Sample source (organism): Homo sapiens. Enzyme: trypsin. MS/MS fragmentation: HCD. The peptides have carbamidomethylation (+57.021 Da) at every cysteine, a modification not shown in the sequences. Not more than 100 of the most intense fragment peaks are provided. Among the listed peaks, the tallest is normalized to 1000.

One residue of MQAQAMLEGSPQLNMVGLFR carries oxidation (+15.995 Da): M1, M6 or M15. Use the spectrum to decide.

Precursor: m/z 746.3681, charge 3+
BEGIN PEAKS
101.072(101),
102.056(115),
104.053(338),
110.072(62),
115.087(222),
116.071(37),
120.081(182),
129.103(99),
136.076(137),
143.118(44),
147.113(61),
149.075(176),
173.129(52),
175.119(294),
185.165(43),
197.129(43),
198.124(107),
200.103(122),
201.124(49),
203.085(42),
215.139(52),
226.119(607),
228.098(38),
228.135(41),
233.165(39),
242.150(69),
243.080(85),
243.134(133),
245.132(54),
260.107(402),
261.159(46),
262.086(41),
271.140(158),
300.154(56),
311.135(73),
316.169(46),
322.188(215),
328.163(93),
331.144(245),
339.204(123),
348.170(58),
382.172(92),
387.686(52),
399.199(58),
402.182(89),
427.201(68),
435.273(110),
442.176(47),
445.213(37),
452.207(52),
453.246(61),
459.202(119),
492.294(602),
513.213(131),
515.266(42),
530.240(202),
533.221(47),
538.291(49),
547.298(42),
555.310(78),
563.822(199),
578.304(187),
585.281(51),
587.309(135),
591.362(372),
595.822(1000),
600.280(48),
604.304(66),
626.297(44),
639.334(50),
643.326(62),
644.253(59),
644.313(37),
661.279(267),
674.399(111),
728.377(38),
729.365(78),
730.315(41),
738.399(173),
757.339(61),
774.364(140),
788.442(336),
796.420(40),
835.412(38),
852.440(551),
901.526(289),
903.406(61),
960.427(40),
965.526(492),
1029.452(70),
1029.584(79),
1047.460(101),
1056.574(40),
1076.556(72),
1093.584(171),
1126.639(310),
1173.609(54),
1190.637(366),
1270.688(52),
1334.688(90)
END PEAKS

Ion evidence (y10++ at 595.822, y7 at 852.440 and y8 at 965.526) fits M15, not M6. It is M15, and not M1, that fits y10++ at 595.822, y7 at 852.440 and y8 at 965.526. The modification lies on M15, hence MQAQAMLEGSPQLNM[Oxidation]VGLFR.

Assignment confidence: firm
Explained peaks: imm. Q 101.07; imm. E 102.06; imm. M 104.05; imm. F 120.08; y1 175.12; int. PQ-CO 198.12; int. QA 200.10; int. AM 203.09; int. LE-CO 215.14; int. PQ 226.12; int. LN 228.14; int. LF-CO 233.17; int. QL 242.15; b2-NH3 243.08; int. LE 243.13; int. ML 245.13; b2 260.11; int. LF 261.16; int. NM[Oxidation] 262.09; int. AQA 271.14; int. LEG 300.15; int. AML 316.17; y2 322.19; int. QAQ 328.16; b3 331.14; int. PQL 339.20; int. QAQA 399.20; int. AQAM 402.18; y3 435.27; b4-NH3 442.18; int. AMLE 445.21; int. PQLN 453.25; b4 459.20; y4 492.29; b5-NH3 513.21; b5 530.24; y9++ 547.30; y10-CH4SO++ 563.82; y10-NH3++ 587.31; y5 591.36; y10++ 595.82; int. PQLNM[Oxidation] 600.28; y11++ 639.33; b6-NH3 644.25; b6 661.28; y6-CH4SO 674.40; y6 738.40; b7-NH3 757.34; b7 774.36; y7-CH4SO 788.44; y7-NH3 835.41; y7 852.44; y8-CH4SO 901.53; b8 903.41; b9 960.43; y8 965.53; b10-H2O 1029.45; y9-CH4SO 1029.58; b10 1047.46; y9-NH3 1076.56; y9 1093.58; y10-CH4SO 1126.64; y10-NH3 1173.61; y10 1190.64; y12-CH4SO 1270.69; y12 1334.69